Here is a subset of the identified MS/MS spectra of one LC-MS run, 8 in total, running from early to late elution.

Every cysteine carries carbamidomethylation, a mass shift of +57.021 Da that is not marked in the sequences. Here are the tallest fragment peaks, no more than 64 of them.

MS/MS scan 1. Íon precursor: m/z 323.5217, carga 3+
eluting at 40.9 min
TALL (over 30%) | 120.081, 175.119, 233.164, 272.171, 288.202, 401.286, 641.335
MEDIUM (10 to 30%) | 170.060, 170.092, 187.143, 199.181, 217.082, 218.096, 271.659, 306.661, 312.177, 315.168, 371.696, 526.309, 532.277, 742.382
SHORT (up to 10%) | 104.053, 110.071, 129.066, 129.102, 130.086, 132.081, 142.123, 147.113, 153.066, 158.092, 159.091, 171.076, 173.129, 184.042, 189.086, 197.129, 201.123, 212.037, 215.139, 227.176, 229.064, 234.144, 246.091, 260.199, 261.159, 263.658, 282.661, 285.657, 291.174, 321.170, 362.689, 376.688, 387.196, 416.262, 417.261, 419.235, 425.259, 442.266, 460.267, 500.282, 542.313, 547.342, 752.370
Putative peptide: ILTDTLHR (confidence 99%)
Modifications: none; Formula: C42H73N13O13; Order not shown by the fragments: none
Ions assigned: 110.071 (imm(H)), 158.092 (y1-NH3), 175.119 (y1), 199.181 (a2), 227.176 (b2), 263.658 (y4²⁺), 312.177 (y2), 321.170 (y5²⁺), 362.689 (y6-H2O²⁺), 371.696 (y6²⁺), 419.235 (y7-H2O²⁺), 425.259 (y3), 526.309 (y4), 641.335 (y5), 742.382 (y6)

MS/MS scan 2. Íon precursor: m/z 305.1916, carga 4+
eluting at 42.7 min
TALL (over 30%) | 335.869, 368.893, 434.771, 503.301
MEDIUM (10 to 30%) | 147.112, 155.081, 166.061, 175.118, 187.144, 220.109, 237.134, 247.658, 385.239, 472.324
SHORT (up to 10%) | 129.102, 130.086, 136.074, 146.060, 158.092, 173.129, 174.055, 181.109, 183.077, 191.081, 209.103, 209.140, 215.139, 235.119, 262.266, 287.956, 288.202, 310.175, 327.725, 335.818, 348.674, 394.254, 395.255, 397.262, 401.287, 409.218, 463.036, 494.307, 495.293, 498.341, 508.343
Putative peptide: LVHVDRPILR (confidence 99%)
Modifications: none; Formula: C55H96N18O13; Source protein: Aspartyl aminopeptidase (Dnpep, A0A9J7F7L7); Order not shown by the fragments: none
Ions assigned: 158.092 (y1-NH3), 175.118 (y1), 209.140 (VH-CO internal), 237.134 (VH internal), 288.202 (y2), 327.725 (y5²⁺), 335.869 (y8³⁺), 368.893 (y9³⁺), 385.239 (y6²⁺), 401.287 (y3), 434.771 (y7²⁺), 498.341 (y4), 503.301 (y8²⁺)

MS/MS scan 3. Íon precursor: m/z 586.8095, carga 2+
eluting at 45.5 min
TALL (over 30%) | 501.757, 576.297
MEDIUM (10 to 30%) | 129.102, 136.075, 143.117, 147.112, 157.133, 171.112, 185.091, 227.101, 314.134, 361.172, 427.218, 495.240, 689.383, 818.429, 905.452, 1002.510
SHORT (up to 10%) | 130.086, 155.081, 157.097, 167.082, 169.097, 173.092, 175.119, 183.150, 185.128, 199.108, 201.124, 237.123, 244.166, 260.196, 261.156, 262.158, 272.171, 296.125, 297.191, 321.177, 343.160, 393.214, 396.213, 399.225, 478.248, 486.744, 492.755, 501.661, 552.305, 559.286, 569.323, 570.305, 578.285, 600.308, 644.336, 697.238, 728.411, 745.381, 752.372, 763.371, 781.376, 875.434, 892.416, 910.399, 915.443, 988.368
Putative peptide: AVPSELPSASSK (confidence 99%)
Modifications: none; Formula: C50H85N13O19; Source protein: Transcription initiation factor IIE subunit beta (Gtf2e2, G3H610); Order not shown by the fragments: A1-V2, P7-A9
Ions assigned: 129.102 (y1-H2O), 130.086 (y1-NH3), 143.117 (a2), 147.112 (y1), 157.097 (PS-CO internal), 167.082 (PS-H2O internal), 171.112 (b2), 185.091 (PS internal), 296.125 (PSE-H2O internal), 314.134 (PSE internal), 321.177 (y3), 343.160 (PSAS internal), 427.218 (PSEL internal), 492.755 (y10-H2O²⁺), 501.757 (y10²⁺), 576.297 (y6), 689.383 (y7), 818.429 (y8), 905.452 (y9), 1002.510 (y10)

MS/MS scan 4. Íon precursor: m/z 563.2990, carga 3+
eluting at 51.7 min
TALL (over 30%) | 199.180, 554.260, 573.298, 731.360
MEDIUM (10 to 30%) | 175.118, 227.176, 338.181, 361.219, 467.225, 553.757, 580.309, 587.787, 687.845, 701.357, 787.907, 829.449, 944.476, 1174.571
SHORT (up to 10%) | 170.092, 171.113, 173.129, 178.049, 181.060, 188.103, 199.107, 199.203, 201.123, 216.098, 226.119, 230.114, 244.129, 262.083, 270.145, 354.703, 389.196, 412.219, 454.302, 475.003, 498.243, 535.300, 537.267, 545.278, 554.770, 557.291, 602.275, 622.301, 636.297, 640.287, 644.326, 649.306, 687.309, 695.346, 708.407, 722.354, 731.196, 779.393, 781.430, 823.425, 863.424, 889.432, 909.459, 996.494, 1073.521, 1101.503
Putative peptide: LLSSITEDKQPDSVR (confidence 99%)
Modifications: none; Formula: C71H122N20O27; Source protein: tRNA-specific adenosine deaminase 1 (Adat1, A0A9J7K3V2); Order not shown by the fragments: P11-D12, S13-V14
Ions assigned: 173.129 (LS-CO internal), 175.118 (y1), 199.180 (a2), 201.123 (LS internal), 226.119 (QP internal), 227.176 (b2), 230.114 (y4-NH3²⁺), 244.129 (DK internal), 361.219 (y3), 537.267 (y9²⁺), 557.291 (prec-H2O³⁺), 573.298 (y5), 587.787 (y10²⁺), 644.326 (y11²⁺), 687.845 (y12²⁺), 701.357 (y6), 722.354 (y13-H2O²⁺), 731.360 (y13²⁺), 779.393 (y14-NH3²⁺), 787.907 (y14²⁺), 829.449 (y7), 944.476 (y8), 1073.521 (y9), 1174.571 (y10)

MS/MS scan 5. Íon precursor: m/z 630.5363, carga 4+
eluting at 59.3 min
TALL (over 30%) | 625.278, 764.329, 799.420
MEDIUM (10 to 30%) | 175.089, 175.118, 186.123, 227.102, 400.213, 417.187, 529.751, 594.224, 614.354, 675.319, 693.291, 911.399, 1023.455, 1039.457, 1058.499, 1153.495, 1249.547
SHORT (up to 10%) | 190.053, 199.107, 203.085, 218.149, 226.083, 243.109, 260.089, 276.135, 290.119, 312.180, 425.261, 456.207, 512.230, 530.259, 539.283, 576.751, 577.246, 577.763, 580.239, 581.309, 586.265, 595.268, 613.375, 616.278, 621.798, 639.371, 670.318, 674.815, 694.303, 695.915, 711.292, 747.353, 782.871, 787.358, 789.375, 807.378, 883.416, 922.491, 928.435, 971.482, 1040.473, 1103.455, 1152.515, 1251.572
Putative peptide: EGGSGSHVAFQNVPESEHMSSFAK (confidence 90%)
Modifications: none; Formula: C107H159N31O38S; Order not shown by the fragments: E1-N12, S16-E17, S20-F22, A23-K24
Ions assigned: 199.107 (PE-CO internal), 218.149 (y2), 226.083 (b3-H2O), 227.102 (PE internal), 243.109 (QN internal), 276.135 (FQ internal), 417.187 (y11³⁺), 456.207 (b10-H2O²⁺), 512.230 (y9²⁺), 539.283 (y5), 576.751 (y10²⁺), 577.246 (b12-H2O²⁺), 586.265 (b12²⁺), 594.224 (b7-H2O), 616.278 (y11-H2O²⁺), 625.278 (y11²⁺), 670.318 (y6), 674.815 (y12²⁺), 675.319 (b14-H2O²⁺), 693.291 (b8-H2O), 764.329 (b9-H2O), 787.358 (y14-NH3²⁺), 789.375 (y7-H2O), 807.378 (y7), 911.399 (b10-H2O), 1023.455 (y9), 1039.457 (b11-H2O), 1153.495 (b12-H2O), 1249.547 (y11)

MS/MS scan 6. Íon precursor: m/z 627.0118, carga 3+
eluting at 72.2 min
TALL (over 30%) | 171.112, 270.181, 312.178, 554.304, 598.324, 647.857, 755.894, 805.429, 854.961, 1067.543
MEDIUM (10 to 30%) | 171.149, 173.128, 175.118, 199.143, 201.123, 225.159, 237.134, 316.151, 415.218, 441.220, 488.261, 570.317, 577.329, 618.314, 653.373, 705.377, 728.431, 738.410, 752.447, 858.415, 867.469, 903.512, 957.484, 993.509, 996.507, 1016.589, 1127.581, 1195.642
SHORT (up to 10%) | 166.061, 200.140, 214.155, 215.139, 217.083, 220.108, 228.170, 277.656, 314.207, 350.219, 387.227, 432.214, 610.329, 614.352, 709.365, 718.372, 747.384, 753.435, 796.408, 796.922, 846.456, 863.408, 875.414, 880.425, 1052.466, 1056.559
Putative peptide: GLVVTDVKAEDVVLEHR (confidence 99%)
Modifications: none; Formula: C82H139N23O27; Order not shown by the fragments: G1-L2
Ions assigned: 171.112 (b2), 171.149 (VV-CO internal), 173.128 (VT-CO internal), 175.118 (y1), 199.143 (VV internal), 200.140 (KA internal), 201.123 (VT internal), 217.083 (TD internal), 228.170 (VK internal), 270.181 (b3), 277.656 (y4²⁺), 312.178 (y2), 316.151 (VTD internal), 415.218 (VVTD internal), 441.220 (y3), 554.304 (y4), 598.324 (y10²⁺), 647.857 (y11²⁺), 653.373 (y5), 705.377 (y12²⁺), 747.384 (y13-NH3²⁺), 752.447 (y6), 755.894 (y13²⁺), 796.922 (y14-NH3²⁺), 805.429 (y14²⁺), 846.456 (y15-NH3²⁺), 854.961 (y15²⁺), 867.469 (y7), 996.507 (y8), 1067.543 (y9), 1127.581 (b11), 1195.642 (y10)

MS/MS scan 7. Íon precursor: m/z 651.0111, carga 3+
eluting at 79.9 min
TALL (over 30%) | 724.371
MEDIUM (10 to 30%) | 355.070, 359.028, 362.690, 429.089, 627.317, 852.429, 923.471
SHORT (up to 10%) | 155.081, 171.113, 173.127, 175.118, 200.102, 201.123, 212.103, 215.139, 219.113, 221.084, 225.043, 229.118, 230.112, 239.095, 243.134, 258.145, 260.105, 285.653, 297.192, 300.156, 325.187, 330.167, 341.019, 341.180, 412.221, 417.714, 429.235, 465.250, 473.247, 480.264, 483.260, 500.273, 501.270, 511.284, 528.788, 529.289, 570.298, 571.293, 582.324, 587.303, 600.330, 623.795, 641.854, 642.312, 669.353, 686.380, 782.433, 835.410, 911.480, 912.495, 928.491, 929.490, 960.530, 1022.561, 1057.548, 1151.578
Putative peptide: AASISAVSLEVAQPGPSGGPR (confidence 99%)
Modifications: none; Formula: C83H139N25O29; Order not shown by the fragments: A1-S3, I4-A6, S8-L9, S17-P20
Ions assigned: 155.081 (PG internal), 171.113 (AV internal), 173.127 (SI-CO internal), 175.118 (y1), 200.102 (AQ internal), 201.123 (SI internal), 212.103 (b3-H2O), 215.139 (LE-CO internal), 229.118 (EV internal), 230.112 (b3), 243.134 (LE internal), 258.145 (SAV internal), 285.653 (y6²⁺), 300.156 (EVA internal), 325.187 (b4-H2O), 330.167 (SLE internal), 362.690 (y8²⁺), 412.221 (b5-H2O), 417.714 (y9-H2O²⁺), 429.235 (VSLE internal), 473.247 (y5), 483.260 (b6-H2O), 501.270 (b6), 570.298 (y6), 582.324 (b7-H2O), 600.330 (b7), 627.317 (y7), 669.353 (b8-H2O), 724.371 (y8), 782.433 (b9-H2O), 835.410 (y9-NH3), 852.429 (y9), 911.480 (b10-H2O), 923.471 (y10), 929.490 (b10), 1151.578 (y12)

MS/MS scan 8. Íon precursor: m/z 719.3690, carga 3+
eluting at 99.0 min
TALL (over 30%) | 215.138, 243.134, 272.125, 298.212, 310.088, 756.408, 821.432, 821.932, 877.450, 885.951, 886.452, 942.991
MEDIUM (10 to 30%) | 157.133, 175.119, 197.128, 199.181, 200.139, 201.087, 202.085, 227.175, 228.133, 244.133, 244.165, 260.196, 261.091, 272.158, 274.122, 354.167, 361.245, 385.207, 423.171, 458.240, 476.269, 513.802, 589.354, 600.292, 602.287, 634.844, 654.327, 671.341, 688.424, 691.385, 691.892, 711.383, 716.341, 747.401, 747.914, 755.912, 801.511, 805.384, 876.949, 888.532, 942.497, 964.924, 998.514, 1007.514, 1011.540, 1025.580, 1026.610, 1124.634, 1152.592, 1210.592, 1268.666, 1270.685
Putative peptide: AAELEMELNEHSLVIDTLK selected as M+1 (confidence 90%)
Modifications: none; Formula: C93H155N23O33S; Order not shown by the fragments: A1-E3, N9-E10, L18-K19
Ions assigned: 244.133 (a3), 260.196 (y2), 272.125 (b3), 361.245 (y3), 385.207 (b4), 476.269 (y4), 589.354 (y5), 634.844 (y11²⁺), 688.424 (y6), 691.385 (y12²⁺), 691.892 (y12²⁺ M+1), 747.401 (y13-NH3²⁺), 755.912 (y13²⁺), 756.408 (y13²⁺ M+1), 801.511 (y7), 821.432 (y14²⁺), 821.932 (y14²⁺ M+1), 876.949 (y15-H2O²⁺), 877.450 (y15-NH3²⁺), 885.951 (y15²⁺), 886.452 (y15²⁺ M+1), 888.532 (y8), 942.497 (y16²⁺), 942.991 (y16²⁺ M+1), 998.514 (y17-NH3²⁺), 1025.580 (y9), 1268.666 (y11)

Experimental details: Origin (species): Cricetulus griseus. Recorded for this sample: strain: CHO-K1 (monoclonal antibody producing); material: cells; medium: SFM-II; treatment: 37 °C (no shift). The protease used was trypsin. Tandem mass spectra were obtained on Orbitrap Eclipse by means of HCD fragmentation.